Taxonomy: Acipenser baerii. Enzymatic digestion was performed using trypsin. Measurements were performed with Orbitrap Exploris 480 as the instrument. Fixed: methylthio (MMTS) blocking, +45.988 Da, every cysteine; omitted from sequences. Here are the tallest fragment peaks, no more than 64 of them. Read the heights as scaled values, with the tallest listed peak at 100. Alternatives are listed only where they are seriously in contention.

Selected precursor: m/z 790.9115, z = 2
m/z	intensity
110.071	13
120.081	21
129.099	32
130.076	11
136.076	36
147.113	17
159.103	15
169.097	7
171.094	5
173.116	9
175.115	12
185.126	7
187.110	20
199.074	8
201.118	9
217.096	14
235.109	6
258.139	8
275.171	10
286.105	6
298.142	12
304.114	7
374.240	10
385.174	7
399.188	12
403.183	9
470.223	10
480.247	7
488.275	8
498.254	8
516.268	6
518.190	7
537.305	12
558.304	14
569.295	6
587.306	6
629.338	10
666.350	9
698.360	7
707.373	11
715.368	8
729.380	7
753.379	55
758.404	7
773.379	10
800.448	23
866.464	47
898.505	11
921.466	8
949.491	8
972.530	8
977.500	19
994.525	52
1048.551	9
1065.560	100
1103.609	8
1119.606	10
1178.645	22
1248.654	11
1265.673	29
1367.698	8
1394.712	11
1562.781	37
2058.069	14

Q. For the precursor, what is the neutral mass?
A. 1579.808 Da, where the mass equals 2 times (m/z − 1.00728).

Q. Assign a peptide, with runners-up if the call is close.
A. VSESLAQLSEYVQK (99%)

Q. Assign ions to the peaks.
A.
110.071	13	?
120.081	21	?
129.099	32	?
130.076	11	?
136.076	36	Imm-Y
147.113	17	y1
159.103	15	?
169.097	7	b2-H2O
171.094	5	?
173.116	9	?
175.115	12	?
185.126	7	?
187.110	20	b2
199.074	8	?
201.118	9	?
217.096	14	?
235.109	6	?
258.139	8	?
275.171	10	y2
286.105	6	int(SES-H2O)
298.142	12	b3-H2O
304.114	7	int(SES)
374.240	10	y3
385.174	7	b4-H2O
399.188	12	?
403.183	9	b4
470.223	10	?
480.247	7	?
488.275	8	a5
498.254	8	b5-H2O
516.268	6	b5
518.190	7	?
537.305	12	y4
558.304	14	?
569.295	6	b6-H2O
587.306	6	b6
629.338	10	?
666.350	9	y5
698.360	7	?
707.373	11	?
715.368	8	b7
729.380	7	?
753.379	55	y6
758.404	7	?
773.379	10	?
800.448	23	?
866.464	47	y7
898.505	11	?
921.466	8	?
949.491	8	?
972.530	8	?
977.500	19	y8-NH3
994.525	52	y8
1048.551	9	?
1065.560	100	y9
1103.609	8	?
1119.606	10	?
1178.645	22	y10
1248.654	11	y11-NH3
1265.673	29	y11
1367.698	8	?
1394.712	11	y12
1562.781	37	?
2058.069	14	?

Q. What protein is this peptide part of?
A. Apolipoprotein A-I-like (APOA1, A0AAD8CEY7, Acipenser oxyrinchus), residues 69 to 82.